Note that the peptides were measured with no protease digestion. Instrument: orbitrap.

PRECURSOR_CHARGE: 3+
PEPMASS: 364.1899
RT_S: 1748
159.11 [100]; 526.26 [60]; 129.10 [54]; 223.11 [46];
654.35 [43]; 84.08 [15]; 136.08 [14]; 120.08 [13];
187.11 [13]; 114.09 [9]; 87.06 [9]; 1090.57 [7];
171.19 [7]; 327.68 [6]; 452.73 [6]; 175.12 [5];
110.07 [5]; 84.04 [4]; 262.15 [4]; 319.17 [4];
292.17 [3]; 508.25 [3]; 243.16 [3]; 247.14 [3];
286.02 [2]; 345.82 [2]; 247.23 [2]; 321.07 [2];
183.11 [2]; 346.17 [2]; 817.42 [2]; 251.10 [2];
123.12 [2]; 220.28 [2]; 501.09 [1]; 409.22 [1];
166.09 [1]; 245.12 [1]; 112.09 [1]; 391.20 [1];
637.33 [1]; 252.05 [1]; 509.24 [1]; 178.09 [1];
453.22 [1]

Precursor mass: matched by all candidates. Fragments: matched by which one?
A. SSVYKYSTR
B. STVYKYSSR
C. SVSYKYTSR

Option C: SVSYKYTSR. The counts of b and y ions that match are 6 for A, 2 for B and 9 for C.

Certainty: 99%
Assignments:
- a2, 159.11
- y4, 526.26
- internal SY-CO, 223.11
- y5, 654.35
- imm. K-NH3, 84.08
- imm. Y, 136.08
- b2, 187.11
- y5²⁺, 327.68
- y7²⁺, 452.73
- y1, 175.12
- y2, 262.15
- y5-NH3²⁺, 319.17
- internal YK, 292.17
- y4-H2O, 508.25
- y3-NH3, 346.17
- y6, 817.42
- internal SY, 251.10
- y6²⁺, 409.22
- y2-NH3, 245.12
- imm. R-NH3, 112.09
- y5-NH3, 637.33
- y4-NH3, 509.24